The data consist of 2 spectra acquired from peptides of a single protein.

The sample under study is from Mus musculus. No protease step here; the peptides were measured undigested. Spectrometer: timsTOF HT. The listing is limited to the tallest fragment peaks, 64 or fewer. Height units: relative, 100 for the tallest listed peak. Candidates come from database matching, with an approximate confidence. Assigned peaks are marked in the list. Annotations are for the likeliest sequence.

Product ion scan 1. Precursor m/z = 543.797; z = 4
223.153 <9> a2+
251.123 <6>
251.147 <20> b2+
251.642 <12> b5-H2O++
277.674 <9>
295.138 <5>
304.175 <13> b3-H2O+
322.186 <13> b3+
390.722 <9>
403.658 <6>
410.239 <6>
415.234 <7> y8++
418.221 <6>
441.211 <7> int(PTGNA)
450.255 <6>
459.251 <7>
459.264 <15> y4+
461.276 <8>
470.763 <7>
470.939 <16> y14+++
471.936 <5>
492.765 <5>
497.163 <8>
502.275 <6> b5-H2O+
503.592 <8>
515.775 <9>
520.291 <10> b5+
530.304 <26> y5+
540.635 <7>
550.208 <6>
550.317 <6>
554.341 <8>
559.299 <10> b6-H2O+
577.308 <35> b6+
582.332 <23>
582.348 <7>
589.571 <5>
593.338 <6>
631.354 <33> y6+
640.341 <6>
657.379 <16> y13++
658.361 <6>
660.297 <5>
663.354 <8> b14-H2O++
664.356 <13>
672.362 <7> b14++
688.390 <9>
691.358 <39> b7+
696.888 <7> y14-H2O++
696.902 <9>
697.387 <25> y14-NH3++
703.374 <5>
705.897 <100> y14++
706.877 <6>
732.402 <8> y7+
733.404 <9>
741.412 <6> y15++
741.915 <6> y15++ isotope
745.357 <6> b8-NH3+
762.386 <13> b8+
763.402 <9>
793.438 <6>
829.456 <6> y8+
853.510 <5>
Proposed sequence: HLAPTGNAPASRGLPTTAQRVG
P(correct): 99%

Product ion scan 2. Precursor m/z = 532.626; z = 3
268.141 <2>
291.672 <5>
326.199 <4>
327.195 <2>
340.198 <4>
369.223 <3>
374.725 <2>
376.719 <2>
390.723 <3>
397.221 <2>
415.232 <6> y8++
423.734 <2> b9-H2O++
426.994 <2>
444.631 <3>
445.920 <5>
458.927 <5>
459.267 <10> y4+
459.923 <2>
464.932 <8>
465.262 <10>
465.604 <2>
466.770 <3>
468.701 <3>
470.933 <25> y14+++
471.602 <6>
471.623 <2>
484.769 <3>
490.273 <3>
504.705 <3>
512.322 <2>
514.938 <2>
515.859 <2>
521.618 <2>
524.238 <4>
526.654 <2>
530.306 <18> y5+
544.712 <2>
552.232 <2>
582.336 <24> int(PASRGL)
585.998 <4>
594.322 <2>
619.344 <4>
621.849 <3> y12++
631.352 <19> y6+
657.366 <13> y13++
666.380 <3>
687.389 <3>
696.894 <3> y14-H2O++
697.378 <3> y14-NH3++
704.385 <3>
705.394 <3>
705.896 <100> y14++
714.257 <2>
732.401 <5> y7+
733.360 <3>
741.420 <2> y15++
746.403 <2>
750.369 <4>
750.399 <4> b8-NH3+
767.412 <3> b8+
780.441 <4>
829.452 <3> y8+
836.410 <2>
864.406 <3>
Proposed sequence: NAPASRGLPTTAQRVG
P(correct): 99%

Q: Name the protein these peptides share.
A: Polyadenylate-binding protein (Pabpc4, Q6PHQ9).

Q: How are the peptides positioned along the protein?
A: HLAPTGNAPASRGLPTTAQRVG (464-485), NAPASRGLPTTAQRVG (470-485).

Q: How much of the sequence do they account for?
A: Coverage = 22/660 residues = 3%.